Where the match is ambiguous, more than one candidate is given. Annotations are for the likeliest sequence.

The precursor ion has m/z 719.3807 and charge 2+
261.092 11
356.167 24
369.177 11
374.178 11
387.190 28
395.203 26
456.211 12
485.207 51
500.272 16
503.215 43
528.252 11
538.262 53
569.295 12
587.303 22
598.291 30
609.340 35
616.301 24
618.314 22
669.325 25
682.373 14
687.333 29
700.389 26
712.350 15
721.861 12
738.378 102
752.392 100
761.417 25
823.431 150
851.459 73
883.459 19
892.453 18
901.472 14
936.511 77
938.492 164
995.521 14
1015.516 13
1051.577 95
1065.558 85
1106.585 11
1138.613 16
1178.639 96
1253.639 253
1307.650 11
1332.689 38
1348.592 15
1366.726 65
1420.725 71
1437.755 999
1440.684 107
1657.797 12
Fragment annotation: 369.177: b(4)-H2O+ | 387.190: b(4)+ | 395.203: y(3)+ | 500.272: b(5)+ | 569.295: b(6)-H2O+ | 587.303: b(6)+ | 609.340: y(4)+ | 618.314: y(10)-H2O++ | 682.373: b(7)-H2O+ | 700.389: b(7)+ | 738.378: y(5)+ | 851.459: y(6)+ | 938.492: y(7)+ | 1051.577: y(8)+ | 1138.613: y(9)+ | 1253.639: y(10)+ | 1366.726: y(11)+ | 1437.755: prec+
Match: AIDSLSIEK[+86.0368]GYR
Conf.: 90%
Modifications: hydroxyisobutyrylation on K9
Elemental formula: C63H104N16O22
Precursor error: -3.0 ppm
Share of listed intensity explained: 62%
Cleavages seen: 9 of 11
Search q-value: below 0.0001
From protein: Sarcosine dehydrogenase, mitochondrial (Sardh, Q99LB7)
Protein positions: 768-779
Species: Mus musculus
Neutral mass: 1436.747 Da

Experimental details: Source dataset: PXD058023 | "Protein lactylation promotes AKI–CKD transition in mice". organism=Mus musculus. Sample details: material: kidney. Proteins were subjected to digestion with trypsin. Analysis was carried out on timsTOF Pro. Multiply charged fragments may be listed at their singly charged m/z, since the data were charge-deconvoluted.